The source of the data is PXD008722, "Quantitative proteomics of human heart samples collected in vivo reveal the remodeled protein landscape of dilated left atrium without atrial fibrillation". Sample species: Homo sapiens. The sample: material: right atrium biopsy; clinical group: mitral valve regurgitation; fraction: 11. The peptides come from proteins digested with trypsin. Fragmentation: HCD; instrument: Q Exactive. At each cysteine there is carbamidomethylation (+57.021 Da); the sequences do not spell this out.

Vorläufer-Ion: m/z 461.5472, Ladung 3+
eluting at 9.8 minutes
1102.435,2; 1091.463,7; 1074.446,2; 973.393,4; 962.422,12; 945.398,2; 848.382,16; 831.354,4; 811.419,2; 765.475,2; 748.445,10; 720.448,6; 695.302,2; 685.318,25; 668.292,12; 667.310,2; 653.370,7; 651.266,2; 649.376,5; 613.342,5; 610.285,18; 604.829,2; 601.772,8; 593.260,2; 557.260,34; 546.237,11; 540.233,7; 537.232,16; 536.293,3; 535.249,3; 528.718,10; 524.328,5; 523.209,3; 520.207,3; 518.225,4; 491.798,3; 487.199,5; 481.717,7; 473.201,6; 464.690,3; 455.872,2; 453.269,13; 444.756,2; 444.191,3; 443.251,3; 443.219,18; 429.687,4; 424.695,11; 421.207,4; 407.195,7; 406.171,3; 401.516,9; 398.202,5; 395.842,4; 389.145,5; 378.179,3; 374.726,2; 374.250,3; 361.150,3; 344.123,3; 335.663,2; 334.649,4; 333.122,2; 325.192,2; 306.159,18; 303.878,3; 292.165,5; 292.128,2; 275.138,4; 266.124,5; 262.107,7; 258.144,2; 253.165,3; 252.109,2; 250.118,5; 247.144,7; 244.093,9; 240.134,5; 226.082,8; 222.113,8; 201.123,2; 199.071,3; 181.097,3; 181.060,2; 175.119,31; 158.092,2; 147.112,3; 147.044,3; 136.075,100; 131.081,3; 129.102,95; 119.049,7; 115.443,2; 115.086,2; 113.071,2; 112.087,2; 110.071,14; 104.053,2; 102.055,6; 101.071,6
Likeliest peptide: YKENYQNHMR, firm
Modified residues: none
Formula: C59H87N19O18S
Precursor error: +0.0 ppm
Matched intensity: 60%
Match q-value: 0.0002
Source protein: Nebulin-related-anchoring protein (NRAP, Q86VF7)
Protein's organism: Homo sapiens
Neutral mass: 1381.620 Da
Order not fixed by the main ion series: none
Assigned peaks: 175.119 is y1+ | 306.159 is y2+ | 443.219 is y3+ | 222.113 is y3++ | 557.260 is y4+ | 685.318 is y5+ | 848.382 is y6+ | 424.695 is y6++ | 962.422 is y7+ | 481.717 is y7++ | 1091.463 is y8+ | 546.237 is y8++ | 610.285 is y9++ | 407.195 is y9+++ | 292.165 is b2+ | 421.207 is b3+ | 535.249 is b4+ | 158.092 is y1-NH3+ | 540.233 is y4-NH3+ | 668.292 is y5-NH3+ | 334.649 is y5-NH3++ | 831.354 is y6-NH3+ | 945.398 is y7-NH3+ | 473.201 is y7-NH3++ | 1074.446 is y8-NH3+ | 537.232 is y8-H2O++ | 601.772 is y9-NH3++ | 275.138 is b2-NH3+ | 518.225 is b4-NH3+ | 455.872 is precursor-NH3+++ | 226.082 is int(EN-H2O) | 240.134 is int(KE-H2O) | 244.093 is int(EN) | 252.109 is int(NH) | 258.144 is int(KE) | 292.128 is int(YQ) | 406.171 is int(NYQ) | 101.071 is imm(Q) | 102.055 is imm(E) | 104.053 is imm(M) | 110.071 is imm(H) | 112.087 is imm(R-NH3) | 136.075 is imm(Y)